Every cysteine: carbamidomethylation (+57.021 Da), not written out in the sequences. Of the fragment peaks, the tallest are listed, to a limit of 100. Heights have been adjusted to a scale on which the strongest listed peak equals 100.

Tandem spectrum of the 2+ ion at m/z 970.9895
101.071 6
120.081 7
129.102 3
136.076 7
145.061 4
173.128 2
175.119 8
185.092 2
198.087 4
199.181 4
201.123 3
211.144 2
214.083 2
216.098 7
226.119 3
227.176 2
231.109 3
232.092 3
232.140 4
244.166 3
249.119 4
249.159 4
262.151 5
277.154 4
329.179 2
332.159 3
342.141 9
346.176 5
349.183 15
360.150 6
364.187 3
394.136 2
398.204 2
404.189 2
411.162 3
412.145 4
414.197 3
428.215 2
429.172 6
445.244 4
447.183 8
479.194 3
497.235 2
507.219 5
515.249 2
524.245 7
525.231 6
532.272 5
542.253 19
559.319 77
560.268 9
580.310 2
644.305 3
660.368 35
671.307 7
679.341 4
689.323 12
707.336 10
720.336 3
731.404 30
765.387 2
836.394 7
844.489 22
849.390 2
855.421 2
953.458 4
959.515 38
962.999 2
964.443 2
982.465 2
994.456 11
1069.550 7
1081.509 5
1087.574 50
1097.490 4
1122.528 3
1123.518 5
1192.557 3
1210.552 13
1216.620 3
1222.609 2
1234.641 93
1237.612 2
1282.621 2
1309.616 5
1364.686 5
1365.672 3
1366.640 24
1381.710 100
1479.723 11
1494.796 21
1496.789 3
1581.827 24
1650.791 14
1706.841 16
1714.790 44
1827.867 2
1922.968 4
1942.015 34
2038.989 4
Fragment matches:
175.119	y1 +R
262.151	y2 +S
349.183	y3 +S
559.319	y5 +PI
660.368	y6 +T
731.404	y7 +A
844.489	y8 +L
959.515	y9 +D
1087.574	y10 +Q
1234.641	y11 +F
1381.710	y12 +F
1494.796	y13 +L
1581.827	y14 +S
145.061	b2 +SG
232.092	b3 +S
360.150	b4 +Q
447.183	b5 +S
560.268	b6 +L
707.336	b7 +F
982.465	b9 +FQ
1097.490	b10 +D
1479.723	b14
332.159	y3-NH3
445.244	y4-NH3
1216.620	y11-H2O
1364.686	y12-NH3
214.083	b3-H2O
342.141	b4-H2O
429.172	b5-H2O
542.253	b6-H2O
689.323	b7-H2O
836.394	b8-H2O
964.443	b9-H2O
1192.557	b11-H2O
532.272	a6
679.341	a7
173.128	int. SL-CO
198.087	int. SQ-H2O
201.123	int. SL
211.144	int. PI
216.098	int. SQ
329.179	int. QSL
428.215	int. QDLA
101.071	imm(Q)
120.081	imm(F)
Candidates, best first:
1. SGSQSLFFQDLATPISSR (confidence 0.99)
Calculated monoisotopic mass: 1939.9640 Da | Protein: Nuclear pore complex protein NUP35 (NbNup35b, W6JLF6) | Position in protein: 10-27 | Precursor neutral mass: 1939.964 Da | Residues whose order the peaks leave open: S1-G2

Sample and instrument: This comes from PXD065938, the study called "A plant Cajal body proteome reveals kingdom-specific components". Biological source: Nicotiana benthamiana. The study isolates plant Cajal bodies from Nicotiana benthamiana leaves by fluorescence-activated nuclei and particle sorting of coilin-GFP-labelled particles and profiles them by label-free proteomics against nuclear input and negative-control samples. TurboID proximity labelling with Cajal body proteins as baits, against free TurboID, complements the isolated proteome. The deposited runs are search-engine peak list partitions, each pooling spectra from all samples of one experiment. Experimental condition: material: leaf nuclear fractions and isolated Cajal bodies; extract: fluorescence-activated sorted nuclei and particles, crosslink reversed; method: label-free, Orbitrap Exploris 480, top20 HCD; pooled peak list. enzyme=trypsin. Processing: isotope clusters collapsed and converted to charge 1; other peaks left as measured.